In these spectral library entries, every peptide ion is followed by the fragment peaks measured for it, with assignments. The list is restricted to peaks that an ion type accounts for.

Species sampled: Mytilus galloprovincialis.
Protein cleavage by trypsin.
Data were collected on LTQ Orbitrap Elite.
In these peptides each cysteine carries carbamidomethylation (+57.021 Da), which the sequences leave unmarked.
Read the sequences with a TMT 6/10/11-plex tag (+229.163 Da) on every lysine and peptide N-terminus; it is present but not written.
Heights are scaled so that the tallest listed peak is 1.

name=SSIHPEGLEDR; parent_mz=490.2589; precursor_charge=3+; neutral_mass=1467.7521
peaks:
102.055 0.036 = Imm-E;
110.071 1.000 = Imm-H;
157.108 0.027 = y1-18;
158.093 0.026 = y1-17;
175.119 0.283 = y1;
199.108 0.155 = int(PE-28);
227.104 0.062 = int(PE);
230.171 0.162 = cleaved tag;
235.120 0.025 = int(HP);
273.120 0.048 = y2-17;
284.125 0.143 = int(PEG);
290.147 0.116 = y2;
300.156 0.030 = int(EGL);
317.203 0.125 = b1;
376.241 0.137 = a2;
386.225 0.052 = b2-18;
404.235 0.633 = b2;
415.186 0.029 = int(GLED);
419.189 0.056 = y3;
499.309 0.046 = b3-18;
517.319 0.363 = b3;
589.295 0.336 = y5;
626.384 0.070 = a4;
654.377 0.098 = b4;
700.327 0.073 = y6-18;
718.337 0.422 = y6;
815.392 0.319 = y7
Match confidence: very high, 99%

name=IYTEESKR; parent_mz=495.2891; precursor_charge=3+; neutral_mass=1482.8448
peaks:
102.055 0.133 = Imm-E;
112.087 0.068 = Imm-R-17;
136.076 0.471 = Imm-Y;
158.092 0.085 = y1-17;
175.119 0.583 = y1;
230.170 1.000 = cleaved tag;
315.259 0.271 = a1;
343.254 0.326 = b1;
374.729 0.046 = y4^2;
506.316 0.188 = b2;
515.350 0.063 = y2-17;
589.355 0.098 = b3-18;
602.386 0.116 = y3-17;
607.363 0.132 = b3;
708.414 0.042 = a4;
736.410 0.137 = b4;
865.451 0.058 = b5;
952.486 0.071 = b6;
961.514 0.047 = y6-17;
978.539 0.094 = y6;
1141.601 0.092 = y7
Match confidence: very high, 99%

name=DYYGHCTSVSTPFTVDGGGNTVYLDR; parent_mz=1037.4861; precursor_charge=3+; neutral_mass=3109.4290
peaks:
110.071 0.424 = Imm-H;
120.081 0.040 = Imm-F;
133.043 0.107 = Imm-C(cam);
136.076 0.051 = Imm-Y;
167.093 0.031 = int(GH-28);
173.129 0.054 = int(TV-28);
175.119 0.269 = y1;
195.088 0.024 = int(GH);
199.107 0.017 = int(TP);
201.124 0.025 = int(TV);
217.133 0.168 = int(PF-28);
230.170 0.072 = cleaved tag;
234.090 0.020 = int(CT-28);
245.128 0.117 = int(PF);
262.085 0.025 = int(CT);
273.120 0.050 = y2-17;
290.147 0.025 = y2;
298.096 0.028 = int(HC);
328.165 0.081 = int(TPF-18);
345.197 0.131 = b1;
346.176 0.067 = int(TPF);
386.204 0.021 = y3-17;
403.231 0.019 = y3;
480.265 0.066 = a2;
508.260 0.145 = b2;
560.272 0.017 = int(PFTVD);
566.292 0.074 = y4;
598.256 0.036 = b8-18^2;
643.329 0.086 = a3;
665.367 0.044 = y5;
671.324 0.204 = b3;
700.352 0.034 = a4;
728.345 1.000 = b4;
766.410 0.047 = y6;
837.409 0.228 = a5;
865.403 0.343 = b5;
937.472 0.036 = y8;
994.491 0.077 = y9;
997.435 0.073 = a6;
1025.432 0.046 = b6;
1051.516 0.622 = y10;
1166.543 0.315 = y11;
1185.517 0.059 = a8;
1195.503 0.028 = b8-18;
1213.515 0.069 = b8;
1265.615 0.135 = y12;
1366.654 0.161 = y13;
1513.727 0.053 = y14;
1593.757 0.032 = y15-17;
1610.779 0.437 = y15;
1798.870 0.053 = y17
Match confidence: very high, 99%

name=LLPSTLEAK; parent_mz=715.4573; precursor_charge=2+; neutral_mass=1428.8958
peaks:
230.170 1.000 = cleaved tag;
268.130 0.044 = int(PST-18);
286.140 0.038 = int(PST);
315.259 0.356 = a1;
343.254 0.531 = b1;
376.276 0.196 = y1;
399.224 0.028 = int(LPST);
428.344 0.070 = a2;
429.302 0.085 = y2-18;
447.313 0.133 = y2;
456.339 0.254 = b2;
528.266 0.023 = int(PSTLE);
576.356 0.102 = y3;
640.421 0.023 = b4;
689.438 0.069 = y4;
713.477 0.019 = a5;
723.460 0.015 = b5-18;
741.470 0.023 = b5;
790.486 0.031 = y5;
854.554 0.018 = b6;
877.520 0.070 = y6;
956.560 0.015 = y7-18;
974.575 0.265 = y7;
983.596 0.040 = b7;
1087.651 0.058 = y8
Match confidence: very high, 99%

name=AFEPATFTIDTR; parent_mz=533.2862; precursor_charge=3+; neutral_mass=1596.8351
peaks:
102.054 0.103 = Imm-E;
120.081 0.491 = Imm-F;
175.120 0.160 = y1;
230.171 0.136 = cleaved tag;
258.156 0.129 = y2-18;
259.141 0.085 = y2-17;
270.145 0.059 = int(PAT);
273.213 0.099 = a1;
276.166 0.518 = y2;
301.207 0.347 = b1;
391.195 0.120 = y3;
448.276 0.336 = b2;
549.324 0.233 = a3;
577.319 1.000 = b3
Match confidence: very high, 98%

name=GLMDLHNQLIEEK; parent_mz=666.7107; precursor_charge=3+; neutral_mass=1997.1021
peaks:
110.071 0.697 = Imm-H;
229.118 0.011 = int(DL);
230.170 0.210 = cleaved tag;
243.108 0.057 = int(NQ);
251.150 0.041 = int(LH);
252.108 0.046 = int(HN);
287.192 0.020 = b1;
356.192 0.013 = int(NQL);
365.194 0.021 = int(LHN);
372.280 0.033 = a2;
376.275 0.139 = y1;
380.167 0.014 = int(HNQ);
400.275 0.072 = b2;
487.306 0.018 = y2-18;
503.320 0.021 = a3;
505.317 0.102 = y2;
505.766 0.027 = b7^2;
531.315 0.041 = b3;
616.351 0.027 = y3-18;
634.360 0.213 = y3;
646.342 1.000 = b4;
731.430 0.101 = a5;
747.444 0.195 = y4;
759.426 0.463 = b5;
860.527 0.091 = y5;
868.485 0.014 = a6;
896.485 0.044 = b6;
988.588 0.028 = y6;
1010.525 0.011 = b7;
1102.629 0.024 = y7
Match confidence: very high, 99%